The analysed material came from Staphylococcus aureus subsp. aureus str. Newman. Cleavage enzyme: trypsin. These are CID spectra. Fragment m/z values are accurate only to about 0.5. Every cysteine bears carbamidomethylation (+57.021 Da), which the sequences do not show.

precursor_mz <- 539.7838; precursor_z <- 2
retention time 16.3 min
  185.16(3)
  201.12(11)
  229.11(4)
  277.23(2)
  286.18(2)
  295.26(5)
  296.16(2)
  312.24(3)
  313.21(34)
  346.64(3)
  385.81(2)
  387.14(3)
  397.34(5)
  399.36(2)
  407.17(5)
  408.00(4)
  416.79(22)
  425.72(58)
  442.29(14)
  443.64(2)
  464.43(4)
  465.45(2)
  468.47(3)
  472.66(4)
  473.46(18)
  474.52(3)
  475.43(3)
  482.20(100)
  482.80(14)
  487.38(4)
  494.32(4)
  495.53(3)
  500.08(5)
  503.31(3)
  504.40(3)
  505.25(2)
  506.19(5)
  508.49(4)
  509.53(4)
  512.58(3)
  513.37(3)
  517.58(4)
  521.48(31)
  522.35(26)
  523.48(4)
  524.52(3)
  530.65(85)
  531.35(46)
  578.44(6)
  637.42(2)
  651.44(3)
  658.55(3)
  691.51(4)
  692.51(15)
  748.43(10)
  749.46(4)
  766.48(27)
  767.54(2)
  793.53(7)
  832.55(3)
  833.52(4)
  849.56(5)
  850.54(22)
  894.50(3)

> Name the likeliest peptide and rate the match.
- DLGTNK[Label:13C(6)15N(2)]EQR[Label:13C(6)15N(4)] [secure, 99%]

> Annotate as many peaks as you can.
185.16 -> y1 | 201.12 -> a2 | 229.11 -> b2 | 286.18 -> b3 | 295.26 -> y2-H2O | 313.21 -> y2 | 416.79 -> y7-H2O++ | 425.72 -> y7++ | 442.29 -> y3 | 473.46 -> y8-H2O++ | 482.20 -> y8++ | 530.65 -> p-H2O++ | 578.44 -> y4 | 637.42 -> b6 | 692.51 -> y5 | 748.43 -> b7-H2O | 766.48 -> b7 | 767.54 -> b7 isotope | 793.53 -> y6 | 832.55 -> y7-H2O | 833.52 -> y7-NH3 | 850.54 -> y7 | 894.50 -> b8